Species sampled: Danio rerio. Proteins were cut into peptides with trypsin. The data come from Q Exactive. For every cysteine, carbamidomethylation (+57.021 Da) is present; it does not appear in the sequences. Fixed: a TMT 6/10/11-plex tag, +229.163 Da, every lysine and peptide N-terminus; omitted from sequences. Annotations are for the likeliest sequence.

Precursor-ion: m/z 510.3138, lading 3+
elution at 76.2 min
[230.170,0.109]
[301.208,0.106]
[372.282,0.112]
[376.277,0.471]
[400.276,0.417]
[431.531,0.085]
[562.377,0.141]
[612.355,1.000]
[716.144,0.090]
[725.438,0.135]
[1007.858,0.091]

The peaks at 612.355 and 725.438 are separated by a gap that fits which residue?
Between the peaks lies a gap of 113.083, matching leucine or isoleucine (L/I), for which the residue mass is 113.084.

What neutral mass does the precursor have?
With 1.00728 as the proton mass, (m/z − 1.00728) × 3 = 1527.920 Da.

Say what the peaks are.
376.277 -> y1 | 562.377 -> y3 | 301.208 -> b1 | 400.276 -> b2 | 612.355 -> b4 | 725.438 -> b5 | 372.282 -> a2 | 230.170 -> intact tag

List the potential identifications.
AVPDLLESVK, probability 99%

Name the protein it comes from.
Glycerol-3-phosphate dehydrogenase [NAD(+)] (gpd1b, Q7T1E0), residues 75 to 84.

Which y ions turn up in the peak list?
y1 and y3.